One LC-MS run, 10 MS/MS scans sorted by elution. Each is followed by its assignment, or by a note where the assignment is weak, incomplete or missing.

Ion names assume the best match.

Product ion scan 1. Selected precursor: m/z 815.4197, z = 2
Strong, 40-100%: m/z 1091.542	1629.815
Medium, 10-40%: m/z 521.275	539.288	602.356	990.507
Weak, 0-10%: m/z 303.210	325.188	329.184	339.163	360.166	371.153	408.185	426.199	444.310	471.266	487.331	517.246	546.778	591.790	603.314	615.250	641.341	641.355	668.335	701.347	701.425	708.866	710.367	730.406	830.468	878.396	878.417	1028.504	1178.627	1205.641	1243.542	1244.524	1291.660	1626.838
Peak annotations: none
Peptide call: none found

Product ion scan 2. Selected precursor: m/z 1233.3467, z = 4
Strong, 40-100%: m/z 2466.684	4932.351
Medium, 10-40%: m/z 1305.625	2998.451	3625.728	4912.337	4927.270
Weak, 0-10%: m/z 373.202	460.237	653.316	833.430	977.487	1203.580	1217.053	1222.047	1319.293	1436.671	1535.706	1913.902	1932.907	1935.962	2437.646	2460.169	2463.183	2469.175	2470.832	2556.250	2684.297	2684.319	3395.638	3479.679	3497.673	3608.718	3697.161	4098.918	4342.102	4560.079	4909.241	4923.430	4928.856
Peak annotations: none
Peptide call: unknown

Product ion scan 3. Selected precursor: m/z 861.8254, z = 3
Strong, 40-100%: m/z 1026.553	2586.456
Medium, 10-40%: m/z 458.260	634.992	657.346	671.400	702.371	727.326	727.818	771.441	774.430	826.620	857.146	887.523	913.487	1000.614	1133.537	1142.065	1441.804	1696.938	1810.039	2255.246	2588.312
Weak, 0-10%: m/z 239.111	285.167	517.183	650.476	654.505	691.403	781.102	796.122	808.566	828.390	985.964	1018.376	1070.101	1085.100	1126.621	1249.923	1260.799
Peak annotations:
mz,ion
458.260,b4
657.346,b6
774.430,y7
887.523,y8
1126.621,y10-NH3
1696.938,b15
1810.039,b16
2255.246,y20
Peptide call: SLKEQAIKITNLTQQLEQASIVK - 60%

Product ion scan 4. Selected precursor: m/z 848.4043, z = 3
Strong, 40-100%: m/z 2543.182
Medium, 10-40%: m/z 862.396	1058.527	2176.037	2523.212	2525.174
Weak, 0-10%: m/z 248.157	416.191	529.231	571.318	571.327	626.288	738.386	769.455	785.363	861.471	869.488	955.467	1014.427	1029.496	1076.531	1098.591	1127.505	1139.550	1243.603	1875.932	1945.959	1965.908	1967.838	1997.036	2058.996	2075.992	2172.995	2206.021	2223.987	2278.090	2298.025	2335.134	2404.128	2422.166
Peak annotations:
mz,ion
248.157,y2
769.455,y7
1058.527,y9
2172.995,y18
2543.182,p
Peptide call: EAGLAHLC(cam)EFIEDC(cam)EHTVLATK - 60%

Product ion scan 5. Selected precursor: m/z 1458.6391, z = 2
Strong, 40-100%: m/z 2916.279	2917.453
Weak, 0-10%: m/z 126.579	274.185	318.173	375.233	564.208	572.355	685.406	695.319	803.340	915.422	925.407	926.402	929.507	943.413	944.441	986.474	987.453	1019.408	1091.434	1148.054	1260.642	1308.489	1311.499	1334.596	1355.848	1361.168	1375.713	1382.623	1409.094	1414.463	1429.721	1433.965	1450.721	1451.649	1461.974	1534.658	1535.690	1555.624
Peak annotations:
mz,ion
318.173,y3
915.422,a8
925.407,b8-H2O
943.413,b8
987.453,y17++
1091.434,y9
1308.489,y11
1334.596,y23++
1382.623,b12
1534.658,y13
2916.279,p
Peptide call: TFFGDDFIPNDILIGC(cam)EEEEQENGK - 90%
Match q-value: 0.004
Organism: Homo sapiens

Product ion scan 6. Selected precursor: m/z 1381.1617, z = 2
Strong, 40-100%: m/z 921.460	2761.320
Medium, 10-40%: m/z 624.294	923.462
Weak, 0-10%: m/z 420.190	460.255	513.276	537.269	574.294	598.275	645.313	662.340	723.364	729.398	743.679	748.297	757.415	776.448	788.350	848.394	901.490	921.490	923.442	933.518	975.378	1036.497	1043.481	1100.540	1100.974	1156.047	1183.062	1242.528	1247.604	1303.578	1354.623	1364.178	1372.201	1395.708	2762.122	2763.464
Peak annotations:
mz,ion
420.190,internal SGQF
460.255,internal FVNV
624.294,y5
645.313,b6-NH3
662.340,b6
723.364,y6
757.415,b7-H2O
921.460,y8
933.518,b9
Peptide call: TTFVNVIASGQFSEDMIPTVGFNMR - 60%

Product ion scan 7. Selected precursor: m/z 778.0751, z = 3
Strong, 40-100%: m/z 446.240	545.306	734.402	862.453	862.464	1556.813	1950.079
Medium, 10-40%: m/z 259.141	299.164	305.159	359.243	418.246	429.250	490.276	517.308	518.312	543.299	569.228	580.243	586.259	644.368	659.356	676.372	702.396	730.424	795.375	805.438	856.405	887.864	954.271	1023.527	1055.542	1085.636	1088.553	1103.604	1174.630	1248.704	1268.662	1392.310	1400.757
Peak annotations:
mz,ion
359.243,y3
418.246,a5
429.250,internal LMAI
446.240,b5
490.276,y4
517.308,a6
545.306,b6
644.368,b7
734.402,y6
805.438,y7
862.464,y8
1103.604,y10
1174.630,y11
1556.813,y16-H2O
Peptide call: GFVAAVVNGSAQGAQIGAMLMAIR - 90%
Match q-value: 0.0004
Organism: Homo sapiens

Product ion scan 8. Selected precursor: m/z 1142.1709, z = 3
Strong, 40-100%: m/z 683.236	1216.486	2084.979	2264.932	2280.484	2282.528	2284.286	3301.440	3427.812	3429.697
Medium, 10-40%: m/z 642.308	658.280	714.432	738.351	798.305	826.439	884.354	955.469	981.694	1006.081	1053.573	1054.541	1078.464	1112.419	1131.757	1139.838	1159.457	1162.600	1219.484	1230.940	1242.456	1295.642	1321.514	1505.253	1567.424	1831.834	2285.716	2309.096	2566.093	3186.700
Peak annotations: none
Peptide call: not identified

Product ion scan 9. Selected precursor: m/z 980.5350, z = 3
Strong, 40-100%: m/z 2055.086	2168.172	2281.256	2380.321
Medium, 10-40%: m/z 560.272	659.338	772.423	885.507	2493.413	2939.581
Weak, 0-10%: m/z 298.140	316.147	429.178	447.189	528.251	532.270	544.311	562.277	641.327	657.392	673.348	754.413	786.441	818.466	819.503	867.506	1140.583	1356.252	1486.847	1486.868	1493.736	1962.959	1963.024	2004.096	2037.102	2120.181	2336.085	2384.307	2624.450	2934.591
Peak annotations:
mz,ion
298.140,b3-H2O
316.147,b3
429.178,b4-H2O
447.189,b4
560.272,b5
641.327,b6-H2O
659.338,b6
754.413,b7-H2O
772.423,b7
818.466,y7
885.507,b8
1356.252,y24++
1486.847,y13
1493.736,b14-NH3
2055.086,y18
2168.172,y19
2281.256,y20
2380.321,y21
2493.413,y22
2624.450,y23
2939.581,p
Peptide call: DLSMIVLLPNEIDGLQKLEEKLTAEK - 90%
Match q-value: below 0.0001

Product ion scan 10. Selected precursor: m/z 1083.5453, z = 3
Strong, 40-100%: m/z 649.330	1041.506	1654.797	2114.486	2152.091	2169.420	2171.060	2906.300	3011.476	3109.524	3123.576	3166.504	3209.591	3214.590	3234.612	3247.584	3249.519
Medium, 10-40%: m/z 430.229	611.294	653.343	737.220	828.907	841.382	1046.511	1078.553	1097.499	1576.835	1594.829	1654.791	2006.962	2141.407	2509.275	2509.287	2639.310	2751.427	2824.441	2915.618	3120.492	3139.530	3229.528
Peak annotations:
mz,ion
611.294,y4
653.343,b11-H2O++
841.382,y6
1097.499,y8
1576.835,b14-H2O
1594.829,b14
1654.791,y13
2152.091,b19
2509.287,b22
2751.427,b24
Peptide call: RLDLILSFDYSLSAPFEALQQTELYC(cam)R - 60%

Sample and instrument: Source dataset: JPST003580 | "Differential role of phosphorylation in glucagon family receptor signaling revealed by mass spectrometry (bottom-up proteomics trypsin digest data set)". This sample is of Homo sapiens origin. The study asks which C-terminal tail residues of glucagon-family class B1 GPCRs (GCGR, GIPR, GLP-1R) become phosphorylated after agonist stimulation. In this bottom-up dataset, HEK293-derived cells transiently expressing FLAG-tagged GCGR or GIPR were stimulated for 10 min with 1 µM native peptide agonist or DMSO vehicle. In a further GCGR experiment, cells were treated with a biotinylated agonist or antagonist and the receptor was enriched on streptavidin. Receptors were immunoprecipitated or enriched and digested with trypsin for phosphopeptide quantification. Conditions of this sample: strain: FreeStyle 293-F; material: cells; treatment: glucagon (1-29); dose: 1 µM; time: 10 min. For digestion, trypsin was used.